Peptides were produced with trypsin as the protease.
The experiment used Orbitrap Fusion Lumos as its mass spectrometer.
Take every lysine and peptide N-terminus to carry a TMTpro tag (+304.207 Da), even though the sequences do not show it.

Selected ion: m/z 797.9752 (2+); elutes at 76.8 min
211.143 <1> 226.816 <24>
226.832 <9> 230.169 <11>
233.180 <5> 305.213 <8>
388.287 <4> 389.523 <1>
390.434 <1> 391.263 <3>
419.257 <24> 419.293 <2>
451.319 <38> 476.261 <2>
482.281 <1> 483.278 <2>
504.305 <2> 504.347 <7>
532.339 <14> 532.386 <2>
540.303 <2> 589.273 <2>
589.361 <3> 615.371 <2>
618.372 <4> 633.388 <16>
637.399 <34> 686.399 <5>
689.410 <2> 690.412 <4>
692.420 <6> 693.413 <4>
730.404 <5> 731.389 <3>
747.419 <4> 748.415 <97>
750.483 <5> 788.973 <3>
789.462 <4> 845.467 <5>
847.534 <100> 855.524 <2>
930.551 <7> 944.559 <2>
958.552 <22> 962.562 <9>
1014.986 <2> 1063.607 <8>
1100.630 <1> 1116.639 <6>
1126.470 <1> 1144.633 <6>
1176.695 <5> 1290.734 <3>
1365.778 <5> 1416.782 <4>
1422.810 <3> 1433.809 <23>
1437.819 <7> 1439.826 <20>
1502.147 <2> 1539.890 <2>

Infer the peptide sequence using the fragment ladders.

The precursor sits at m/z 797.9752 with charge 2+, so the neutral mass is 1593.936 Da.

y ladder, starting at 19.018 for water plus a proton, read from the C-terminus:
y1 451.319: +432.301 = K(+304.21)
y2 637.399: +186.080 = W
y3 750.483: +113.084 = L/I
y4 847.534: +97.051 = P
y5 962.562: +115.028 = D
y6 1063.607: +101.045 = T
y7 1176.695: +113.088 = L/I
Beyond the last y ion, up to the whole peptide (MH+): 418.25 = N with the terminal +304.21

b ions read from the N-terminal end; the starting point is a proton (1.007):
b1 419.257: +418.250 = N with the terminal +304.21
b2 532.339: +113.082 = L/I
b3 633.388: +101.049 = T
b4 748.415: +115.027 = D
b5 845.467: +97.052 = P
b6 958.552: +113.085 = L/I
b7 1144.633: +186.081 = W
Mass difference, last b ion to MH+ minus H2O: 432.30 = K(+304.21)

The spectrum is assigned to NLTDPLWK, calculated mass 1593.938 Da. Caveat: nothing in these steps tells L from I.

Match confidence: 99%
Assignments: internal-PL (211.143), whole tag (305.213), a1 (391.263), b1 (419.257), y1 (451.319), a2 (504.347), b2 (532.339), b3 (633.388), y2 (637.399), b4-18 (730.404), b4-17 (731.389), b4 (748.415), y3 (750.483), p-18^2 (788.973), p-17^2 (789.462), b5 (845.467), y4 (847.534), a6 (930.551), y5-18 (944.559), b6 (958.552), y5 (962.562), y6 (1063.607), a7 (1116.639), b7 (1144.633), y7 (1176.695)